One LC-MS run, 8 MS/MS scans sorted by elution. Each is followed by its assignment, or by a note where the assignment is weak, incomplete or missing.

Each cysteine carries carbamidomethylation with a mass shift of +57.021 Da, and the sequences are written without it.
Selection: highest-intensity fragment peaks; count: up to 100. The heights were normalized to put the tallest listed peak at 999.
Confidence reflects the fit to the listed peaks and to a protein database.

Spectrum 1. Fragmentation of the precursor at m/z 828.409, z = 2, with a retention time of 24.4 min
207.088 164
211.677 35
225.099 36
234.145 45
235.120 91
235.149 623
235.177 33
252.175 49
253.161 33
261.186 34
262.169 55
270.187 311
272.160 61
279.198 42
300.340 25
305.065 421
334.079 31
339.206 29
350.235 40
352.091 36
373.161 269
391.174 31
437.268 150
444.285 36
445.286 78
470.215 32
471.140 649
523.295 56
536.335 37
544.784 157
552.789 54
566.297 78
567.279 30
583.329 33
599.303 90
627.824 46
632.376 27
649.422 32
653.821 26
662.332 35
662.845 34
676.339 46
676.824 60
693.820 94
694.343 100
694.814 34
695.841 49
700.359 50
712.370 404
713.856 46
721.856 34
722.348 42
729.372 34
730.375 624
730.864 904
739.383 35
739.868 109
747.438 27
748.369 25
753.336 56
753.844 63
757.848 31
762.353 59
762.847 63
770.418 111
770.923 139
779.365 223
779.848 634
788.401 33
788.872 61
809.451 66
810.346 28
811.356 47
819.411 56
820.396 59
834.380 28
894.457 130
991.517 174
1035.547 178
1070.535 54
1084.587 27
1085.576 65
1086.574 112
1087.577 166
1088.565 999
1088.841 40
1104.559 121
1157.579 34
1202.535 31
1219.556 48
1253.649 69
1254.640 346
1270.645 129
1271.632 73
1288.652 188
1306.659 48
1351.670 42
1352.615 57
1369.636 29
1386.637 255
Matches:
  K[+4.0251]HPSS[+79.9663]PECLVSAQK[+4.0251] - good
Backbone bonds with an ion: 11 of 13
Source protein: Nuclear mitotic apparatus protein 1 (NUMA1, Q14980)
Peak annotations: {"b2": 270.187, "y12": 1386.637, "y12-H3PO4": 1288.652, "y9": 1035.547, "y4": 437.268, "y10-H3PO4": 1104.559, "y12++": 693.820, "y7": 809.451, "y13-NH3++": 753.844, "y13++": 762.353, "precursor-H2O++": 819.411, "b5-H3PO4": 523.295, "b13++": 753.336, "y2-NH3": 262.169, "y10-H3PO4++": 552.789, "b2-H2O": 252.175, "b10": 1219.556, "y2": 279.198, "y3": 350.235, "y5": 536.335, "y2-H2O": 261.186, "b2-NH3": 253.161, "y6": 649.422, "y10": 1202.535}

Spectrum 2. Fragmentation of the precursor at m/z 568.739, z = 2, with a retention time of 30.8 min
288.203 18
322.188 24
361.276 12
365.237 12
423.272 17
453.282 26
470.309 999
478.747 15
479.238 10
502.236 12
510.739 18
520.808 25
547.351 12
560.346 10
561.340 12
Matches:
  QSM[+15.9949]DMS[+79.9663]PIK[+4.0251] - tentative
  QSMDM[+15.9949]S[+79.9663]PIK[+4.0251] - speculative
Peak annotations (best match): {"y5-H3PO4": 561.340, "y3": 361.276}

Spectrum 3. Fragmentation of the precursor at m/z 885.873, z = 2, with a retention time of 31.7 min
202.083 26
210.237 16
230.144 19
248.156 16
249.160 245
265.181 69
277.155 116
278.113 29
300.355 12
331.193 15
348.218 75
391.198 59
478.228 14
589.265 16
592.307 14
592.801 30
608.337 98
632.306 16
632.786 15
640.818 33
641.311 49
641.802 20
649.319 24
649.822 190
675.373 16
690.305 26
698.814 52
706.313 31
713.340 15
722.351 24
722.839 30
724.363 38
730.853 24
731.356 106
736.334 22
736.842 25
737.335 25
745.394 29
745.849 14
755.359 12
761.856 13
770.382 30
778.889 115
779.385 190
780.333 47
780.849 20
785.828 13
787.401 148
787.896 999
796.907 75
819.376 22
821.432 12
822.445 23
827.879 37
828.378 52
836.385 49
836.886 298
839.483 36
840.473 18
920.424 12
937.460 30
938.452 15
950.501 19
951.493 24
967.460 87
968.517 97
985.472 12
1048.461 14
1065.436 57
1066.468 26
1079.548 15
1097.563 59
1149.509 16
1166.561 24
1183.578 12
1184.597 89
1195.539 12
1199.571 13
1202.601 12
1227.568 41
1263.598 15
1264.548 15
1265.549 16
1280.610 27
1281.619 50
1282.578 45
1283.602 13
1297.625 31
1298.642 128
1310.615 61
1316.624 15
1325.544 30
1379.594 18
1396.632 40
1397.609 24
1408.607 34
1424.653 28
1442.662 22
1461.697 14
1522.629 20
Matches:
  LYNSEES[+79.9663]R[+6.0201]PYT[+79.9663]NK[+4.0251] - good
Backbone bonds with an ion: 6 of 12
Source protein: Cyclin-dependent kinase 12 (CDK12, Q9NYV4)
Peak annotations: {"precursor-H3PO4++": 836.886, "a2": 249.160, "b2": 277.155, "y5-H3PO4": 608.337, "b8-H3PO4": 967.460, "y3-H3PO4": 348.218, "y2": 265.181, "b3": 391.198, "b8": 1065.436, "y11-H3PO4++": 698.814, "y10-H3PO4": 1282.578, "b10-H3PO4": 1227.568, "y5": 706.313, "b10": 1325.544, "y7-H3PO4": 937.460, "b12-H3PO4": 1522.629, "b5-H2O": 589.265, "y2-NH3": 248.156, "b4": 478.228, "y9-H3PO4": 1195.539}

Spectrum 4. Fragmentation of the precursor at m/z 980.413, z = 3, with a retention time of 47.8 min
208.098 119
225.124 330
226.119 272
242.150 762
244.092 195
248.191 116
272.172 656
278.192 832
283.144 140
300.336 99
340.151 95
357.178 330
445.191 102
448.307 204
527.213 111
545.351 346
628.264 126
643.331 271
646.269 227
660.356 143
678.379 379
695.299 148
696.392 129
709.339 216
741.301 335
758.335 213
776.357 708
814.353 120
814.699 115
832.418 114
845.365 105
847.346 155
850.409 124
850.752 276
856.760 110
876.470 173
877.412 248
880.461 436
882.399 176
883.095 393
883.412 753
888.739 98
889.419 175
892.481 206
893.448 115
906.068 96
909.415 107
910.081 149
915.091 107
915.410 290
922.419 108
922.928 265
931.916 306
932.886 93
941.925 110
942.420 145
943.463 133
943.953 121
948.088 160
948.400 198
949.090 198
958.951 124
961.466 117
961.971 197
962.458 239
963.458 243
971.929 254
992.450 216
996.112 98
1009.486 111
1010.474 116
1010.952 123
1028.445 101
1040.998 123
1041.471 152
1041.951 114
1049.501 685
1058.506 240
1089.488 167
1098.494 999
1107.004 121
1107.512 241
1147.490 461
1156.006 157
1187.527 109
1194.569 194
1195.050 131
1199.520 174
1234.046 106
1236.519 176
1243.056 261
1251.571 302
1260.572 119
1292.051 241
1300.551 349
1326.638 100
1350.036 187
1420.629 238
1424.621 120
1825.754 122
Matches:
  LQDSSDPDTGSEEEGSSR[+6.0201]LS[+79.9663]PPHS[+79.9663]PR[+6.0201] - good
Backbone bonds with an ion: 7 of 25
Source protein: Rho guanine nucleotide exchange factor 2 (ARHGEF2, Q92974)
Peak annotations: {"y20-H3PO4++": 1098.494, "y2": 278.192, "b2": 242.150, "y6": 776.357, "y20++": 1147.490, "y6-H3PO4": 678.379, "y24-H3PO4++": 1300.551, "b2-NH3": 225.124, "b3": 357.178, "b6": 646.269, "y18-H3PO4++": 992.450, "y22-H3PO4++": 1199.520, "y21-H3PO4++": 1156.006, "y17-H3PO4++ iso1": 942.420, "b6-H2O": 628.264, "y17-H3PO4++": 941.925, "y3": 445.191, "y5++": 340.151}

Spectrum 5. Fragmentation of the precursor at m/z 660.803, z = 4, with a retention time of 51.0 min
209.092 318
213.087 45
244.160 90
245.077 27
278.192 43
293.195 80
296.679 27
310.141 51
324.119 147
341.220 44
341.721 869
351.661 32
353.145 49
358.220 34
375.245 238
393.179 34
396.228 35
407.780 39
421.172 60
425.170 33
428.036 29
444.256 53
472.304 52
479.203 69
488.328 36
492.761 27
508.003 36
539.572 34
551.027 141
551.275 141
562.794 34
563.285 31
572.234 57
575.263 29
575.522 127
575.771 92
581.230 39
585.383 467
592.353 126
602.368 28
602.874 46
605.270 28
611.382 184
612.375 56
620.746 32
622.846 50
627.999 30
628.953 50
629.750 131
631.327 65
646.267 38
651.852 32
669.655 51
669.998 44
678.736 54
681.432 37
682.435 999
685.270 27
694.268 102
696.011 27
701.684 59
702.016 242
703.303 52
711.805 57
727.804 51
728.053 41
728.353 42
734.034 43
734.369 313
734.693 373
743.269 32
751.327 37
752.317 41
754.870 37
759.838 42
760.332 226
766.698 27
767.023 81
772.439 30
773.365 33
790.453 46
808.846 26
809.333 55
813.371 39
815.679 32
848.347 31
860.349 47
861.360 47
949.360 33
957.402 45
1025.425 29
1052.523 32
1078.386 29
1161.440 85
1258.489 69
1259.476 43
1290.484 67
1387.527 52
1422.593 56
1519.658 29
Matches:
  EPDPPDDR[+6.0201]DAS[+79.9663]DGEDEK[+4.0251]PPLPPR[+6.0201] - good
Backbone bonds with an ion: 9 of 22
Source protein: Phosphatidylinositol 3,4,5-trisphosphate 5-phosphatase 2 (INPPL1, O15357)
Peak annotations: {"y6": 682.435, "y6++": 341.721, "y5": 585.383, "b2-H2O": 209.092, "y3": 375.245, "b3-H2O": 324.119, "y20++++": 575.522, "y20++++ iso1": 575.771, "y20+++": 767.023, "y5++": 293.195, "b4-H2O": 421.172, "y8++": 472.304, "internal-PDP": 310.141, "y11++": 622.846, "internal-PD": 213.087, "y2": 278.192, "y7++": 407.780, "y4": 488.328, "y3-NH3": 358.220, "internal-DPPD": 425.170, "y19-H3PO4++": 1052.523, "b9-H2O": 1025.425, "internal-ED": 245.077}

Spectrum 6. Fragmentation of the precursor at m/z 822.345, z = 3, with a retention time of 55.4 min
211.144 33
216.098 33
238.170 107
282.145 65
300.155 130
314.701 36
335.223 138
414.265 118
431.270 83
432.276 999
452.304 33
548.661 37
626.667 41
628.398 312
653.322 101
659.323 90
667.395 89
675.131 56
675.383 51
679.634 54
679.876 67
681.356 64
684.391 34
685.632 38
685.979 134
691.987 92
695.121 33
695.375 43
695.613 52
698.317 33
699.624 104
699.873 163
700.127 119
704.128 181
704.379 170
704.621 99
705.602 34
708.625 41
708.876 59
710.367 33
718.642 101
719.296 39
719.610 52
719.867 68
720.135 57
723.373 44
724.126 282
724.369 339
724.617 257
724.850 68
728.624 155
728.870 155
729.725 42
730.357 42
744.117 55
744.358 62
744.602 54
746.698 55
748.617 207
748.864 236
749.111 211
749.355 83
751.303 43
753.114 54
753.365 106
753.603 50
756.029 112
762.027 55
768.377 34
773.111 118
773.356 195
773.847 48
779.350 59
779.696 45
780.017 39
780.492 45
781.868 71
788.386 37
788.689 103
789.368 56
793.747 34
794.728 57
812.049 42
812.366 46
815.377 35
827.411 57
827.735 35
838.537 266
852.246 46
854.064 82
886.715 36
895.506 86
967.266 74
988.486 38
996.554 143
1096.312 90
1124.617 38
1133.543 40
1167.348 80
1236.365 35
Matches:
  DSHS[+79.9663]SEEDEASSQTDLSQTISK[+4.0251] - speculative
  DSHSS[+79.9663]EEDEASSQTDLSQTISK[+4.0251] - speculative
  DS[+79.9663]HSSEEDEASSQTDLSQTISK[+4.0251] - speculative
Source protein: Torsin-1A-interacting protein 1 (TOR1AIP1, Q5JTV8)
Peak annotations (best match): {"y9": 996.554, "y2": 238.170, "b9": 1096.312, "y6": 667.395, "y8": 895.506, "b10": 1167.348, "b8": 967.266, "b7": 852.246, "y10": 1124.617, "b9++": 548.661, "b11-H2O": 1236.365, "y4": 452.304}

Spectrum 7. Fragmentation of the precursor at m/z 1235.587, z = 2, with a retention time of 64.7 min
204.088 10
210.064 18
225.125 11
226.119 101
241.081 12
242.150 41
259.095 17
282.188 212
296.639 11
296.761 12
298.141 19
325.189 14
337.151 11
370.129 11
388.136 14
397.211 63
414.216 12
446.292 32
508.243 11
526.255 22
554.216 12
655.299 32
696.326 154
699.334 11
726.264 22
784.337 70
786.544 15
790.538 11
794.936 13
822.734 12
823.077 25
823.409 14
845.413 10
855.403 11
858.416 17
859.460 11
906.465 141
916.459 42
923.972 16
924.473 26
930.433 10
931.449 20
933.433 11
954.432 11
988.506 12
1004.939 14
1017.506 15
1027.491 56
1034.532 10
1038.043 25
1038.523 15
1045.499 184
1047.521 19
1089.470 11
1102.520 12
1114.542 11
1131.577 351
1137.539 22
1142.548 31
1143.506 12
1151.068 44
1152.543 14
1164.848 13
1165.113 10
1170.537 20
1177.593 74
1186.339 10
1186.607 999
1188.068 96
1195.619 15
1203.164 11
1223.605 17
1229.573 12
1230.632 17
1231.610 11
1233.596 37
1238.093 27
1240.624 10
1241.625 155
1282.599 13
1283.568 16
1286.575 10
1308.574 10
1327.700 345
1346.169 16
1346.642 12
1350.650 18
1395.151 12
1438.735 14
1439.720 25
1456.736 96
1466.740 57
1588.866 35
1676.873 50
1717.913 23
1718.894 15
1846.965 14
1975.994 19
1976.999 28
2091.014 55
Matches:
  VS[+79.9663]EVEEEK[+4.0251]EPVPQPLPSDDTR[+6.0201] - firm
Backbone bonds with an ion: 14 of 20
Source protein: U4/U6.U5 tri-snRNP-associated protein 1 (SART1, O43290)
Peak annotations: {"precursor-H3PO4++": 1186.607, "y10": 1131.577, "y12": 1327.700, "y2": 282.188, "b9-H3PO4": 1045.499, "b11-H3PO4": 1241.625, "y6": 696.326, "y8": 906.465, "internal-PQ": 226.119, "y13": 1456.736, "b7-H3PO4": 784.337, "y3": 397.211, "b13-H3PO4": 1466.740, "b19-H3PO4": 2091.014, "b15-H3PO4": 1676.873, "b8-H3PO4": 916.459, "y14": 1588.866, "b6-H3PO4": 655.299, "b10-H3PO4": 1142.548, "y17 iso1": 1976.999, "y16++ iso1": 924.473, "y13-NH3": 1439.720, "y18++": 1038.043, "y15": 1717.913, "b5-H3PO4": 526.255, "y17": 1975.994, "b3-H3PO4": 298.141, "y11": 1230.632, "internal-EE": 259.095, "y16++": 923.972, "y9-NH3": 1017.506, "y13-H2O": 1438.735, "y16": 1846.965, "internal-EEE": 388.136, "internal-VPQ": 325.189, "y14++": 794.936, "internal-EE-H2O": 241.081, "y17++": 988.506, "y10-NH3": 1114.542, "y15++": 859.460, "internal-EEE-H2O": 370.129, "y9": 1034.532}

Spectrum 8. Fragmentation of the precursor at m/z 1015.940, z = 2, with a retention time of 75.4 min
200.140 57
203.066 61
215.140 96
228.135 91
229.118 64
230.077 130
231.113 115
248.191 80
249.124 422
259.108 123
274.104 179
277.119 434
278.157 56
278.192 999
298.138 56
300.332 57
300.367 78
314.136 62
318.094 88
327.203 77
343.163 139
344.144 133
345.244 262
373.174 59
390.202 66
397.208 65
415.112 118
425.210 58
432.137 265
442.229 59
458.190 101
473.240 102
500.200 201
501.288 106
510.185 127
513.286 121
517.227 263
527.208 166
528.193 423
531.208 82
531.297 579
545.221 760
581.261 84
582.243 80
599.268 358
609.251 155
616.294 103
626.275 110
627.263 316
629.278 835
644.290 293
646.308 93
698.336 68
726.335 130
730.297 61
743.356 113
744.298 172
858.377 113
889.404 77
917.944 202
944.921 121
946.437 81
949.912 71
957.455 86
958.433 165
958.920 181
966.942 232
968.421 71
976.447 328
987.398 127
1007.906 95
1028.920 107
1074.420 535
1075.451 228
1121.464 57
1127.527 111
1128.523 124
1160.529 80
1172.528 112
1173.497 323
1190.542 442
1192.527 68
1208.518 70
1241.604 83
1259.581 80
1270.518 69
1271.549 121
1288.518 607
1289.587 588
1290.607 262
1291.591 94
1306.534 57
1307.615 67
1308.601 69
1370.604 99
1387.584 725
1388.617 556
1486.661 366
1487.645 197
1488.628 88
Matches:
  SDDNLVVDVSNEDPSS[+79.9663]PR[+6.0201] - good
  SDDNLVVDVSNEDPS[+79.9663]SPR[+6.0201] - speculative
Backbone bonds with an ion: 12 of 17
Peak annotations (best match): {"y2": 278.192, "y5": 629.278, "b5": 545.221, "y12": 1387.584, "y11": 1288.518, "y5-H3PO4": 531.297, "y9": 1074.420, "y11-H3PO4": 1190.542, "b5-NH3": 528.193, "y13": 1486.661, "y9-H3PO4": 976.447, "y10": 1173.497, "b6-NH3": 627.263, "b6": 644.290, "b4": 432.137, "a5": 517.227, "precursor-H3PO4++": 966.942, "y6": 744.298, "b5-H2O": 527.208, "internal-DNL": 343.163, "b7-NH3": 726.335, "internal-DN": 230.077, "y8": 987.398, "b4-NH3": 415.112, "b8": 858.377, "b7": 743.356, "b6-H2O": 626.275, "a6": 616.294, "internal-DDNL": 458.190, "internal-NL": 228.135, "b3": 318.094, "b9": 957.455, "internal-NLV": 327.203, "y8-H3PO4": 889.404, "y11-H2O": 1270.518, "b2": 203.066, "internal-DNLV": 442.229, "internal-NL-CO": 200.140}

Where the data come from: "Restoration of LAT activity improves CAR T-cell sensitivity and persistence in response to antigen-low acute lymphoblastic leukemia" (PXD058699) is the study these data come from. The material is from Homo sapiens. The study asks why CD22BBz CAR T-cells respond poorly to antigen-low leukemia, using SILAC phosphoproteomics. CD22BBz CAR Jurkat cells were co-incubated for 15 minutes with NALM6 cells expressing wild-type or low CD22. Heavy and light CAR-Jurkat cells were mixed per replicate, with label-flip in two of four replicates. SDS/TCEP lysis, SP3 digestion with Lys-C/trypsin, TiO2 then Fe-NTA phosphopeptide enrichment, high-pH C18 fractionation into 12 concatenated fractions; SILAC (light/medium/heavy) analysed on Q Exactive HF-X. The sample: strain: Jurkat (CD22BBz CAR clone) co-incubated with NALM6; material: cells; time: 15 min co-incubation; extract: phosphopeptides (TiO2 and Fe-NTA enrichment); fraction: high pH fraction 6. Proteins were subjected to digestion with trypsin. The instrument in this experiment was Q Exactive HF-X; ions were fragmented by HCD.